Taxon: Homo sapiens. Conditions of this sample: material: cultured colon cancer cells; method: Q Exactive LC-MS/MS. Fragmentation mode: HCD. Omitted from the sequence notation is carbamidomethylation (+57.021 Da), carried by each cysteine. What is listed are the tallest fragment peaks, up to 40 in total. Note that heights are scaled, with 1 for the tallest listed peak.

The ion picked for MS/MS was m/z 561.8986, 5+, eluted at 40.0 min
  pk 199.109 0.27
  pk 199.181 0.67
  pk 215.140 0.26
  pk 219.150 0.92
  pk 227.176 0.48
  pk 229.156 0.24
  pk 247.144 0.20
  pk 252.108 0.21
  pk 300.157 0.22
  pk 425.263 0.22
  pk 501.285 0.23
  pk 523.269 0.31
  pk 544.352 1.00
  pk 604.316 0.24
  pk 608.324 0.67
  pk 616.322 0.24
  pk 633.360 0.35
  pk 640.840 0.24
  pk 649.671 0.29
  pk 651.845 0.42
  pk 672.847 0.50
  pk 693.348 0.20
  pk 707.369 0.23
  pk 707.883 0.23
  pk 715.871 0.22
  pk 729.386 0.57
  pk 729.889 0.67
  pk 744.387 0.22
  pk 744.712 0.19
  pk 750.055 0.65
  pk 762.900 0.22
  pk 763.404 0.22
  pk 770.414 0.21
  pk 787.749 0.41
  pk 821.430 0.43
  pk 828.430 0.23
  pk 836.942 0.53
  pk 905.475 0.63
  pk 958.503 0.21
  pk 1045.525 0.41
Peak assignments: 501.285 -> y8 2+ | 616.322 -> y10 2+ +TE | 651.845 -> y11 2+ +A | 715.871 -> y12 2+ +Q | 836.942 -> y14 2+ +NK | 905.475 -> y15 2+ +H | 649.671 -> y16 3+ +H | 693.348 -> y17 3+ +M | 750.055 -> y19 3+ +GI | 787.749 -> y20 3+ +L | 821.430 -> y21 3+ +T | 247.144 -> b2 +VF | 707.369 -> y12-NH3 2+ | 828.430 -> y14-NH3 2+ | 219.150 -> a2
Call: VFPTLGIMHHNKQATENAKEEVRR [0.99]
Mass error: +2.2 ppm
Backbone bonds with an ion: 12 of 23
Protein match: Elongation factor 1-gamma (EEF1G, P26641)
Observed mass: 2804.457 Da
Order taken from the database: V1-F2, G6-I7, N11-K12, T15-E16, N17-R24